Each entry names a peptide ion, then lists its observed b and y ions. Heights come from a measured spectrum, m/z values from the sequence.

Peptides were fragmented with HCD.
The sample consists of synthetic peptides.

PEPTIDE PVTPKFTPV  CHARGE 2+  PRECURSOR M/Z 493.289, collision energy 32
197.128	49	b2
215.139	100	y2
298.176	26	b3
316.187	10	y3
344.705	1	y6²⁺
386.224	2	b7²⁺
434.750	3	b8²⁺
523.324	2	b5
591.350	7	y5
670.392	9	b6
688.403	28	y6
771.440	23	b7
789.451	35	y7
888.519	6	y8

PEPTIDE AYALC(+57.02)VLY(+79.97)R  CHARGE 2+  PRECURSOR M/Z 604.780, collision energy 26
175.119	7	y1
235.108	65	b2
306.145	84	b3
395.669	20	y5²⁺
418.149	21	y2
419.229	11	b4
452.212	13	y6²⁺
487.730	15	y7²⁺
531.233	37	y3
569.262	11	y8²⁺
579.260	4	b5
630.301	46	y4
678.328	5	b6
790.332	100	y5
903.416	57	y6
974.453	67	y7

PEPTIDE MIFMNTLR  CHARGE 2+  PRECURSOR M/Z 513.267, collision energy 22
175.119	2	y1
245.132	36	b2
389.251	2	y3
391.205	16	y6²⁺
392.200	7	b3
447.747	4	y7²⁺
503.294	11	y4
634.334	18	y5
781.403	100	y6
894.487	10	y7

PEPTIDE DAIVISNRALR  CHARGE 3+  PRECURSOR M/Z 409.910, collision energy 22
175.119	2	y1
187.071	11	b2
300.155	9	b3
358.712	7	y6²⁺
399.224	2	b4
415.254	39	y7²⁺
464.788	100	y8²⁺
521.330	58	y9²⁺
556.849	1	y10²⁺

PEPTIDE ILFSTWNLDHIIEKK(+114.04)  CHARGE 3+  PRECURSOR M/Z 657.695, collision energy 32
227.175	58	b2
261.156	48	y1
374.244	3	b3
389.251	31	y2
441.264	3	y6²⁺
461.276	2	b4
498.777	2	y7²⁺
518.293	23	y3
555.319	5	y8²⁺
612.341	14	y9²⁺
631.377	26	y4
705.380	29	y10²⁺
744.461	11	y5
755.904	35	y11²⁺
799.420	58	y12²⁺
872.954	100	y13²⁺
881.520	20	y6
929.497	22	y14²⁺
975.530	5	b8
996.547	20	y7
1109.631	10	y8
1223.674	15	y9
1227.616	8	b10
1409.754	5	y10

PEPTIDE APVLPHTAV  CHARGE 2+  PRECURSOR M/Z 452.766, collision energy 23
118.086	2	y1
169.097	24	b2
189.123	3	y2
268.166	17	b3
290.171	2	y3
358.708	15	b7²⁺
368.721	2	y7²⁺
381.250	11	b4
394.227	12	b8²⁺
417.248	100	y8²⁺
427.230	5	y4
524.283	43	y5
615.361	3	b6
637.367	28	y6
716.409	3	b7
736.435	35	y7
787.446	2	b8
833.488	7	y8

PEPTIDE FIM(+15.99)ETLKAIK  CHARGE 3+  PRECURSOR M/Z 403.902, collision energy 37
147.113	100	y1
260.197	36	y2
261.160	15	b2
331.234	55	y3
337.234	3	y6²⁺
408.195	6	b3
459.329	35	y4
475.273	13	y8²⁺
572.413	22	y5
673.461	30	y6
802.503	26	y7
949.539	5	y8

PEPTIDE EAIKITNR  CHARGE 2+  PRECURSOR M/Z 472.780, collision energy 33
175.119	26	y1
201.087	30	b2
289.162	4	y2
314.171	4	b3
316.198	24	y5²⁺
372.740	11	y6²⁺
390.210	48	y3
408.259	10	y7²⁺
442.266	2	b4
503.294	100	y4
555.350	3	b5
631.389	90	y5
744.473	23	y6
815.510	2	y7

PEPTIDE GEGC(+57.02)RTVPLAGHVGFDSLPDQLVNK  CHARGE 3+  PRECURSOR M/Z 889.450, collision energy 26
147.113	8	y1
261.156	42	y2
360.224	15	y3
473.308	8	y4
601.367	15	y5
618.301	100	b12²⁺
667.835	73	b13²⁺
696.346	27	b14²⁺
760.341	23	b7
769.880	12	b15²⁺
784.907	8	y14²⁺
813.446	58	y7
827.394	35	b16²⁺
848.936	4	y16²⁺
870.910	15	b17²⁺
926.531	4	y8
927.452	54	b18²⁺
954.005	8	y18²⁺
970.477	8	b9
1013.563	19	y9
1033.492	23	b20²⁺
1041.515	15	b10
1097.521	27	b21²⁺
1098.536	54	b11
1128.589	15	y10
1154.063	19	b22²⁺
1203.597	19	b23²⁺
1235.595	8	b12
1260.619	8	b24²⁺
1275.658	8	y11
1332.679	62	y12
1334.663	15	b13
1431.748	19	y13